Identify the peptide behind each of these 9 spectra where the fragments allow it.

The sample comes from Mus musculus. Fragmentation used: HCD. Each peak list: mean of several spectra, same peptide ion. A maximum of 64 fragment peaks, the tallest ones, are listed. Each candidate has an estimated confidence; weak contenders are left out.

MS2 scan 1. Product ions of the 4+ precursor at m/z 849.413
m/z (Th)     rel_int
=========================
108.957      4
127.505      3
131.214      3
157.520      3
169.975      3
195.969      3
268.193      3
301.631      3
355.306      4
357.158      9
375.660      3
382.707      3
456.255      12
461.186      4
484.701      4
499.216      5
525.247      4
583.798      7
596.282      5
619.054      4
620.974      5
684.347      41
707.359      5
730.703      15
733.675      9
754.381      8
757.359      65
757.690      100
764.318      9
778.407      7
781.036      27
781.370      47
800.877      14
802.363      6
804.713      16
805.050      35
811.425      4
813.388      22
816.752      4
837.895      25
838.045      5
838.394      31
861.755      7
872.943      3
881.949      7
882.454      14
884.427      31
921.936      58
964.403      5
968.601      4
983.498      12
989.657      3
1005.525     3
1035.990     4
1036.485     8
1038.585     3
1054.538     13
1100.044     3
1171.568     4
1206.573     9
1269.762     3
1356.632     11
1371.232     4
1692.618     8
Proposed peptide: [+144.1021]-LGAEEERPGT[+79.9663]PELAPAPMQAAAVAEPMPSPR, 0.90
Mods: an iTRAQ 4-plex tag on the N-terminus and phosphorylation on T10; Elemental formula: C140[13C]3H233N39[15N]O49PS2; Calculated mass: 3393.6220 Da; Cleavages seen: 10 of 30
Identified fragments: 456.255 is y4; 684.347 is y6; 813.388 is y7; 884.427 is y8; 983.498 is y9; 1054.538 is y10; 802.363 is b13 2+; 837.895 is b14 2+; 921.936 is b16 2+; 1035.990 is b18 2+; 1206.573 is b22 2+; 583.798 is b10-H3PO4 2+; 872.943 is b16-H3PO4 2+; 357.158 is internal PMQ; 525.247 is internal PAPMQ; 596.282 is internal PAPMQA; 838.394 is b14 2+ 13C; 1036.485 is b18 2+ 13C

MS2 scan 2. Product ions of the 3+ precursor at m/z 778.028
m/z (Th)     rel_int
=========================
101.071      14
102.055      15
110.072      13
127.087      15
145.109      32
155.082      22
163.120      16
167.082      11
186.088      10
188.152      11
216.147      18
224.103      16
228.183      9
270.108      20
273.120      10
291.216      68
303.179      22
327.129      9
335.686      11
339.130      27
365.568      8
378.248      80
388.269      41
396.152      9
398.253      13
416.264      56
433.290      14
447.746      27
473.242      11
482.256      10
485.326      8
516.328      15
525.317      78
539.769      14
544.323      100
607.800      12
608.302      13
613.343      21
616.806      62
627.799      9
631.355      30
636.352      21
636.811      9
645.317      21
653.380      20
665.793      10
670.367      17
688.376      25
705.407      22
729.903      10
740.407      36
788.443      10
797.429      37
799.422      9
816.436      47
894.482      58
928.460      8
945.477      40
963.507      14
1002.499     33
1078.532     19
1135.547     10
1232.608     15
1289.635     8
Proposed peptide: [+144.1021]-ASLQSGQEGPGDS[+79.9663]PGSQFSK[+144.1021], 0.99
Mods: an iTRAQ 4-plex tag on the N-terminus, phosphorylation on S13 and an iTRAQ 4-plex tag on K20; Elemental formula: C89[13C]6H151N26[15N]2O38P; Calculated mass: 2331.0624 Da; Cleavages seen: 16 of 19
Identified fragments: 291.216 is y1; 378.248 is y2; 525.317 is y3; 653.380 is y4; 740.407 is y5; 797.429 is y6; 894.482 is y7; 447.746 is y7 2+; 665.793 is y11 2+; 216.147 is b1; 303.179 is b2; 416.264 is b3; 544.323 is b4; 631.355 is b5; 688.376 is b6; 816.436 is b7; 945.477 is b8; 1002.499 is b9; 636.352 is y4-NH3; 963.507 is y8-H3PO4; 482.256 is y8-H3PO4 2+; 1078.532 is y9-H3PO4; 539.769 is y9-H3PO4 2+; 1135.547 is y10-H3PO4; 1232.608 is y11-H3PO4; 616.806 is y11-H3PO4 2+; 1289.635 is y12-H3PO4; 645.317 is y12-H3PO4 2+; 398.253 is b3-H2O; 613.343 is b5-H2O; 670.367 is b6-H2O; 928.460 is b8-NH3; 188.152 is a1; 388.269 is a3; 516.328 is a4; 788.443 is a7; 127.087 is internal GP-CO; 155.082 is internal GP; 186.088 is internal GQ; 270.108 is internal PGD; 273.120 is internal QSG; 327.129 is internal GPGD; 101.071 is imm(Q); 102.055 is imm(E); 145.109 is intact tag

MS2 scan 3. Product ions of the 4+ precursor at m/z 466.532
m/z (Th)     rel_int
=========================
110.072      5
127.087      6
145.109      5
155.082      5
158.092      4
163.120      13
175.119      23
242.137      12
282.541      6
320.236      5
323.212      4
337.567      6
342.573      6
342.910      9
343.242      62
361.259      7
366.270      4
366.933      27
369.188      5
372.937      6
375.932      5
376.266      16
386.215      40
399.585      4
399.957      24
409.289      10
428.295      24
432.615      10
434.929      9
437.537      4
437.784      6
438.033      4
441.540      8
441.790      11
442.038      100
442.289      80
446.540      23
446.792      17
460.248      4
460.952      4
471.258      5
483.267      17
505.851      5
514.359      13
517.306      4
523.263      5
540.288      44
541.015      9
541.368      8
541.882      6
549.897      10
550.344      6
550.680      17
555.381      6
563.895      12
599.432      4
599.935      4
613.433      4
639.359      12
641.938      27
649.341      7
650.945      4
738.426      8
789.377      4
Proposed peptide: [+144.1021]-K[+144.1021]K[+144.1021]RLS[+79.9663]VVGPPNR, 0.99
Mods: an iTRAQ 4-plex tag on the N-terminus, an iTRAQ 4-plex tag on K1, an iTRAQ 4-plex tag on K2 and phosphorylation on S5; Elemental formula: C71[13C]9H144N24[15N]3O21P; Calculated mass: 1862.0981 Da; Cleavages seen: 8 of 11
Identified fragments: 175.119 is y1; 386.215 is y3; 483.267 is y4; 242.137 is y4 2+; 540.288 is y5; 639.359 is y6; 738.426 is y7; 282.541 is b3 3+; 320.236 is b4 3+; 460.952 is b8 3+; 158.092 is y1-NH3; 369.188 is y3-NH3; 523.263 is y5-NH3; 514.359 is b5-H3PO4 2+; 563.895 is b6-H3PO4 2+; 613.433 is b7-H3PO4 2+; 641.938 is b8-H3PO4 2+; 442.038 is p-H3PO4 4+; 145.109 is intact tag; 442.289 is p-H3PO4 4+ 13C

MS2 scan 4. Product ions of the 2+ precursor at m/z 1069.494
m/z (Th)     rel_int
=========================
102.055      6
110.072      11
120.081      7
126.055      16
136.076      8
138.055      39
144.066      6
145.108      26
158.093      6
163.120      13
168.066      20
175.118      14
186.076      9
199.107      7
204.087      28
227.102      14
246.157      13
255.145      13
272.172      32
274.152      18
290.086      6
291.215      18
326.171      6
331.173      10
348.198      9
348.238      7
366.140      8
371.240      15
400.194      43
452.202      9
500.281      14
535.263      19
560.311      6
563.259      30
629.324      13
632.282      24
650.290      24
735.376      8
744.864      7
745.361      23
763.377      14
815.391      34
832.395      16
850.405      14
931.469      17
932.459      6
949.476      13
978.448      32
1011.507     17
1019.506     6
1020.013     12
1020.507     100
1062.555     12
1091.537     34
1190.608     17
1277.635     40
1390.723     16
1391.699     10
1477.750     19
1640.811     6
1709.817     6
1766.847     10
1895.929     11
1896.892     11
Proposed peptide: [+144.1021]-EGS[+79.9663]YSISVLYGEEEVPR, 0.98
Mods: an iTRAQ 4-plex tag on the N-terminus and phosphorylation on S3; Elemental formula: C88[13C]3H141N21[15N]O35P; Calculated mass: 2136.9738 Da; Cleavages seen: 15 of 16
Identified fragments: 175.118 is y1; 272.172 is y2; 371.240 is y3; 500.281 is y4; 629.324 is y5; 815.391 is y7; 978.448 is y8; 1091.537 is y9; 1190.608 is y10; 1277.635 is y11; 1390.723 is y12; 1477.750 is y13; 1640.811 is y14; 274.152 is b1; 331.173 is b2; 158.093 is y1-NH3; 255.145 is y2-NH3; 1709.817 is y15-H3PO4; 1766.847 is y16-H3PO4; 400.194 is b3-H3PO4; 563.259 is b4-H3PO4; 650.290 is b5-H3PO4; 763.377 is b6-H3PO4; 850.405 is b7-H3PO4; 949.476 is b8-H3PO4; 1062.555 is b9-H3PO4; 246.157 is a1; 1020.507 is p-H3PO4 2+; 326.171 is internal EVP; 102.055 is imm(E); 136.076 is imm(Y); 145.108 is intact tag

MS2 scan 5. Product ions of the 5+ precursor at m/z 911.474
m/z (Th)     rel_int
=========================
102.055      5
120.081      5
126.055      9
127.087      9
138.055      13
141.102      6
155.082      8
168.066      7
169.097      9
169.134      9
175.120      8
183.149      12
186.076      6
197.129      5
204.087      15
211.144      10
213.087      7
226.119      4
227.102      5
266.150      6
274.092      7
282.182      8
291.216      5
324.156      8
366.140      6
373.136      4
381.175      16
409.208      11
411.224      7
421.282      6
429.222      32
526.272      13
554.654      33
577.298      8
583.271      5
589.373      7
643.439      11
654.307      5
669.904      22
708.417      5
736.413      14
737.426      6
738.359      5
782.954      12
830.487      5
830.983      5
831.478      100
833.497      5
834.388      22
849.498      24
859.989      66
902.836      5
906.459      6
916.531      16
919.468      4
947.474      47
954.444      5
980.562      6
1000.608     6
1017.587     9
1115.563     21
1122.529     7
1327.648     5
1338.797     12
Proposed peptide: [+144.1021]-ASGS[+79.9663]PPLLPAPDPVSLESEPIAEDGALGPPEPIQGTAQPVK[+144.1021]R, 0.80; else [+144.1021]-AS[+79.9663]GSPPLLPAPDPVSLESEPIAEDGALGPPEPIQGTAQPVK[+144.1021]R, 0.05
Positional isomers that this scan does not fully resolve.
Identified fragments (top candidate): 175.120 is y1; 643.439 is y4; 1000.608 is y8; 1338.797 is y11; 669.904 is y11 2+; 782.954 is y13 2+; 831.478 is y14 2+; 554.654 is y14 3+; 859.989 is y15 2+; 916.531 is y16 2+; 980.562 is y18 2+; 834.388 is b7; 947.474 is b8; 1115.563 is b10; 1327.648 is b12; 429.222 is b4-H3PO4; 526.272 is b5-H3PO4; 736.413 is b7-H3PO4; 849.498 is b8-H3PO4; 1017.587 is b10-H3PO4; 919.468 is a8; 127.087 is internal GP-CO; 141.102 is internal PA-CO; 155.082 is internal GP; 169.097 is internal PA; 169.134 is internal PV-CO; 183.149 is internal PL-CO; 197.129 is internal PV; 211.144 is internal PL; 213.087 is internal PD; 226.119 is internal QP; 227.102 is internal EP; 266.150 is internal PAP; 282.182 is internal LPA; 324.156 is internal PPE; 373.136 is internal AEDG; 381.175 is internal PAPD; 409.208 is internal PDPV; 411.224 is internal EPIA; 421.282 is internal PPLL; 577.298 is internal PAPDPV; 583.271 is internal PIAEDG; 589.373 is internal PPLLPA; 102.055 is imm(E); 737.426 is b7-H3PO4 13C

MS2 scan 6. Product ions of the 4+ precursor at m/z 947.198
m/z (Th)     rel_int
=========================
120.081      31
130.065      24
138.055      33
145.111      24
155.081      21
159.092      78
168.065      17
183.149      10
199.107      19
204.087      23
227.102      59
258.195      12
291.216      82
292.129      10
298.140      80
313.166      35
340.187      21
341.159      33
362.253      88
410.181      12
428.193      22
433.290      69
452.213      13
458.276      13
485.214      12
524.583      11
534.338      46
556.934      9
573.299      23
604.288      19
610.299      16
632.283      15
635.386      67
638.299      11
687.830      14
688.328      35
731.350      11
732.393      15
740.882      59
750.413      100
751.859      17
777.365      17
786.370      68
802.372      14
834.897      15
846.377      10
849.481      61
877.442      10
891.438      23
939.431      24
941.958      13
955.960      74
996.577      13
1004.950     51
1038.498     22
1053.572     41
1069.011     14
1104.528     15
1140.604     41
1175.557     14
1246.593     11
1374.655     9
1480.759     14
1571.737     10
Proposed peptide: [+144.1021]-IAEDDNHVHAQQS[+79.9663]PLEPEAPGWSGFVDTTAAK[+144.1021], 0.99
Mods: an iTRAQ 4-plex tag on the N-terminus, phosphorylation on S13 and an iTRAQ 4-plex tag on K32; Elemental formula: C157[13C]6H246N43[15N]2O57P; Calculated mass: 3784.7614 Da; Cleavages seen: 22 of 31
Identified fragments: 291.216 is y1; 362.253 is y2; 433.290 is y3; 534.338 is y4; 635.386 is y5; 750.413 is y6; 849.481 is y7; 1053.572 is y9; 1140.604 is y10; 1480.759 is y13; 740.882 is y13 2+; 258.195 is b1; 458.276 is b3; 573.299 is b4; 688.328 is b5; 802.372 is b6; 939.431 is b7; 1038.498 is b8; 1175.557 is b9; 1246.593 is b10; 1374.655 is b11; 687.830 is b11 2+; 751.859 is b12 2+; 1004.950 is b16 2+; 1571.737 is b13-H3PO4; 786.370 is b13-H3PO4 2+; 834.897 is b14-H3PO4 2+; 891.438 is b15-H3PO4 2+; 955.960 is b16-H3PO4 2+; 1069.011 is b18-H3PO4 2+; 1104.528 is b19-H3PO4 2+; 155.081 is internal PG; 199.107 is internal EP-CO; 227.102 is internal EP; 292.129 is internal SGF; 298.140 is internal PEA; 340.187 is internal PLE; 341.159 is internal PGW; 428.193 is internal PGWS; 452.213 is internal PEAPG; 485.214 is internal PGWSG; 632.283 is internal PGWSGF; 638.299 is internal PEAPGW; 120.081 is imm(F); 159.092 is imm(W); 145.111 is intact tag

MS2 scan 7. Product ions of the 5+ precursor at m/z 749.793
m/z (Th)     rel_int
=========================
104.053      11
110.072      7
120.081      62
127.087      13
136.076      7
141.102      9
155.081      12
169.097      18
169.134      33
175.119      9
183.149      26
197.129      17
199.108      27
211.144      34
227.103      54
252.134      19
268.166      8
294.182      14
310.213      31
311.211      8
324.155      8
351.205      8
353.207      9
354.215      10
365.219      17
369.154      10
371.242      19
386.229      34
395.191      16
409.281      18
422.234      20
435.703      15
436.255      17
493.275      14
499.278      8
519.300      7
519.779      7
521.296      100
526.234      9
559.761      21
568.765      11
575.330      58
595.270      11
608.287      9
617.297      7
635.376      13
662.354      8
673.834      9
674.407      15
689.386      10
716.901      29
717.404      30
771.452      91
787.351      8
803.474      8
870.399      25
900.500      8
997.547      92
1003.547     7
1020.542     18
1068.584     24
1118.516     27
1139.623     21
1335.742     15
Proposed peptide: [+144.1021]-HAS[+79.9663]VPATFTPIVVPEPAMSVGPPVAAPEPVGFPVR, 0.98
Mods: an iTRAQ 4-plex tag on the N-terminus and phosphorylation on S3; Elemental formula: C168[13C]3H267N41[15N]O48PS; Calculated mass: 3743.9272 Da; Cleavages seen: 14 of 34
Identified fragments: 175.119 is y1; 371.242 is y3; 575.330 is y5; 771.452 is y7; 386.229 is y7 2+; 900.500 is y8; 997.547 is y9; 499.278 is y9 2+; 1068.584 is y10; 1139.623 is y11; 1335.742 is y13; 716.901 is y14 2+; 353.207 is b2; 568.765 is b9 2+; 617.297 is b10 2+; 673.834 is b11 2+; 354.215 is y3-NH3; 521.296 is b4-H3PO4; 689.386 is b6-H3PO4; 870.399 is b7-H2O; 435.703 is b7-H2O 2+; 1118.516 is b9-H2O; 519.779 is b9-H3PO4 2+; 559.761 is b9-H2O 2+; 608.287 is b10-H2O 2+; 127.087 is internal GP-CO; 141.102 is internal PA-CO; 155.081 is internal GP; 169.097 is internal PA; 169.134 is internal VP-CO; 183.149 is internal PI-CO; 197.129 is internal VP; 199.108 is internal TP; 211.144 is internal PI; 227.103 is internal PE; 252.134 is internal GPP; 268.166 is internal VPA; 294.182 is internal PPV; 310.213 is internal PIV; 324.155 is internal PEP; 351.205 is internal VGPP; 365.219 is internal PPVA; 395.191 is internal PEPA; 409.281 is internal PIVV; 436.255 is internal PPVAA; 526.234 is internal PEPAM; 635.376 is internal PIVVPE; 104.053 is imm(M); 110.072 is imm(H); 120.081 is imm(F); 311.211 is internal PIV 13C; 717.404 is y14 2+ 13C

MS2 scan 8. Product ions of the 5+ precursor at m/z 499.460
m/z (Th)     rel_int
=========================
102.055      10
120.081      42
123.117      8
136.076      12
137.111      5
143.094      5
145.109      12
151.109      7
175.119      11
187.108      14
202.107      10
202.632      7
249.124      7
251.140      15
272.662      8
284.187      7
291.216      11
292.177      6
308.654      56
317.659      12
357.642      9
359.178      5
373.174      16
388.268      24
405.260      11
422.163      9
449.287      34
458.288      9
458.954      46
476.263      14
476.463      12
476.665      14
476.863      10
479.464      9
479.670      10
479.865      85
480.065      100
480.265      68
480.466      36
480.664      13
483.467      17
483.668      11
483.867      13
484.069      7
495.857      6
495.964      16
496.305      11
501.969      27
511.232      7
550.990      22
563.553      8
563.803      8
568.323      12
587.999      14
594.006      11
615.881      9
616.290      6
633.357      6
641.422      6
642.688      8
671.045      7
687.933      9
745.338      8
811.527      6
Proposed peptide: [+144.1021]-RMS[+79.9663]DEFEGSFK[+144.1021]GLPRPK[+144.1021], 0.99
Mods: an iTRAQ 4-plex tag on the N-terminus, phosphorylation on S3, an iTRAQ 4-plex tag on K11 and an iTRAQ 4-plex tag on K17; Elemental formula: C99[13C]9H174N28[15N]3O32PS; Calculated mass: 2492.2613 Da; Cleavages seen: 9 of 16
Identified fragments: 291.216 is y1; 388.268 is y2; 641.422 is y4; 811.527 is y6; 687.933 is y10 2+; 458.954 is y10 3+; 501.969 is y11 3+; 550.990 is y12 3+; 594.006 is y13 3+; 151.109 is b1 2+; 357.642 is b4 2+; 422.163 is b5 2+; 251.140 is b3-H3PO4 2+; 308.654 is b4-H3PO4 2+; 745.338 is b5-H3PO4; 373.174 is b5-H3PO4 2+; 511.232 is b7-H3PO4 2+; 479.865 is p-H3PO4 5+; 495.857 is p-H2O 5+; 102.055 is imm(E); 120.081 is imm(F); 145.109 is intact tag; 480.065 is p-H3PO4 5+ 13C; 480.265 is p-H3PO4 5+ 13C2; 480.466 is p-H3PO4 5+ 13C3

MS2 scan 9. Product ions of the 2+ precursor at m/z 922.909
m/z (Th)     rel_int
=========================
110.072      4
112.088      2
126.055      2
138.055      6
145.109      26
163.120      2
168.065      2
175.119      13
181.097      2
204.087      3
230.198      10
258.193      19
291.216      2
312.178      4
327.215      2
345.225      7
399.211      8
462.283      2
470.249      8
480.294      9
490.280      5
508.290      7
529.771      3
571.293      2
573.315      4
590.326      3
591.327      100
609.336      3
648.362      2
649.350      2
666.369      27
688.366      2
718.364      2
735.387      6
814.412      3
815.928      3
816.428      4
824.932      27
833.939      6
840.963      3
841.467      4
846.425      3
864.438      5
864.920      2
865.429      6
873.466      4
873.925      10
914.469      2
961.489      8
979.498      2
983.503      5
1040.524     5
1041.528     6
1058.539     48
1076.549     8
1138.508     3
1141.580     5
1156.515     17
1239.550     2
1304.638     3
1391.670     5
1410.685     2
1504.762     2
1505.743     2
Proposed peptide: [+144.1021]-ISYT[+79.9663]PPES[+79.9663]PVASHR, 0.99
Mods: an iTRAQ 4-plex tag on the N-terminus, phosphorylation on T4 and phosphorylation on S8; Elemental formula: C72[13C]3H119N20[15N]O29P2; Calculated mass: 1843.8029 Da; Cleavages seen: 9 of 13
Identified fragments: 175.119 is y1; 312.178 is y2; 399.211 is y3; 470.249 is y4; 666.369 is y6; 1156.515 is y10; 258.193 is b1; 345.225 is b2; 508.290 is b3; 648.362 is y6-H2O; 735.387 is y7-H3PO4; 864.438 is y8-H3PO4; 961.489 is y9-H3PO4; 1058.539 is y10-H3PO4; 1138.508 is y10-H2O; 529.771 is y10-H3PO4 2+; 1239.550 is y11-H3PO4; 327.215 is b2-H2O; 490.280 is b3-H2O; 591.327 is b4-H3PO4; 914.469 is b7-H3PO4; 230.198 is a1; 480.294 is a3; 873.925 is p-H3PO4 2+; 110.072 is imm(H); 112.088 is imm(R-NH3); 145.109 is intact tag